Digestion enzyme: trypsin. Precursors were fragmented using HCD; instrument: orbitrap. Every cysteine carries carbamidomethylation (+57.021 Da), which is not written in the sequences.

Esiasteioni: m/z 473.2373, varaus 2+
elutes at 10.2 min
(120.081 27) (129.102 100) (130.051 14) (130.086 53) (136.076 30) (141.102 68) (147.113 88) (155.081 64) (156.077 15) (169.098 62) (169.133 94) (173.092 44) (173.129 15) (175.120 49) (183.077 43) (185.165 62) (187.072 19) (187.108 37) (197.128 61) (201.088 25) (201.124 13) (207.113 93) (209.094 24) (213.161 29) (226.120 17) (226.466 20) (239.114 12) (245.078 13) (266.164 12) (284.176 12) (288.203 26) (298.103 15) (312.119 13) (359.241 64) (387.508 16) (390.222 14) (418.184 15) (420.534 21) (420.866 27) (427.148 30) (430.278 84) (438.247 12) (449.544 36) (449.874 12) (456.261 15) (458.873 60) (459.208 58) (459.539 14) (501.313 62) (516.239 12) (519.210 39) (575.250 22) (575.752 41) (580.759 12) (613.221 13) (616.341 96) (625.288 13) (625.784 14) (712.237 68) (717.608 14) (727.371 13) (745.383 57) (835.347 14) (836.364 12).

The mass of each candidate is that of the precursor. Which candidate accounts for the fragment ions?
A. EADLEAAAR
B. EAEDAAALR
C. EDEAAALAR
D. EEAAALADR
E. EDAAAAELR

Chosen: B (EAEDAAALR). Matched b and y fragment ions: 3 for A, 8 for B, 5 for C, 2 for D and 3 for E.

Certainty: 0.99
Fragment ions:
173.092,a2+
175.120,y1+
183.077,b2-H2O+
201.088,b2+
288.203,y2+
312.119,b3-H2O+
359.241,y3+
427.148,b4-H2O+
430.278,y4+
501.313,y5+
616.341,y6+
727.371,y7-H2O+
745.383,y7+